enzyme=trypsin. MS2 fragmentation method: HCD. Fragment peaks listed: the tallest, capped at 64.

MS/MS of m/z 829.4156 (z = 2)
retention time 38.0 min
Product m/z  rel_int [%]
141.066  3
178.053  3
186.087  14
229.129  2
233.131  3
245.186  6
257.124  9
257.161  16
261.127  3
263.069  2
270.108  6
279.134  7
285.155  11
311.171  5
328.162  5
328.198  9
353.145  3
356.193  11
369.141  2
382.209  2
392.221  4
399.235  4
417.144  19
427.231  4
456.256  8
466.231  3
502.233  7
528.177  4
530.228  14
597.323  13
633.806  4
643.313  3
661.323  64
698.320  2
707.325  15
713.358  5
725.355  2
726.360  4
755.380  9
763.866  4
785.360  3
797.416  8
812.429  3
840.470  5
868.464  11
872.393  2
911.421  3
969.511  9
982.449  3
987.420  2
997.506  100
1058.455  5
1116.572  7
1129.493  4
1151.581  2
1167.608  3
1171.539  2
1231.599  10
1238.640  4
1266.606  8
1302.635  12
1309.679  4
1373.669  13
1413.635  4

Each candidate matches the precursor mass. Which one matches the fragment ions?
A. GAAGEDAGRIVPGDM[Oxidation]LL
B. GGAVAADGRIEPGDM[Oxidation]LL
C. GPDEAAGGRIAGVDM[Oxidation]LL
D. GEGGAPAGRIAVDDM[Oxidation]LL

Option B. Series b and y, matched ions: 12 for A, 20 for B, 9 for C and 8 for D.

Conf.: almost certain, 99%
Assignments: 245.19 (y2 +LL) | 392.22 (y3 +M[Oxidation]) | 661.32 (y6 +PGD) | 1116.57 (y10) | 1231.60 (y11 +D) | 1302.64 (y12 +A) | 1373.67 (y13 +A) | 186.09 (b3 +GGA) | 285.16 (b4 +V) | 356.19 (b5 +A) | 427.23 (b6 +A) | 755.38 (b9 +DGR) | 868.46 (b10 +I) | 997.51 (b11 +E) | 1151.58 (b13 +PG) | 1266.61 (b14 +D) | 633.81 (b14++) | 1413.64 (b15 +M[Oxidation]) | 707.33 (b15++) | 763.87 (b16++ +L) | 597.32 (y6-CH4SO) | 643.31 (y6-H2O) | 1167.61 (y11-CH4SO) | 1238.64 (y12-CH4SO) | 1309.68 (y13-CH4SO) | 698.32 (b15-H2O++) | 257.16 (a4) | 328.20 (a5) | 399.24 (a6) | 840.47 (a10) | 969.51 (a11) | 797.42 (parent-CH4SO++) | 233.13 (internal-M[Oxidation]L-CO) | 261.13 (internal-M[Oxidation]L) | 263.07 (internal-DM[Oxidation]) | 270.11 (internal-PGD) | 417.14 (internal-PGDM[Oxidation]) | 456.26 (internal-GRIE) | 530.23 (internal-PGDM[Oxidation]L)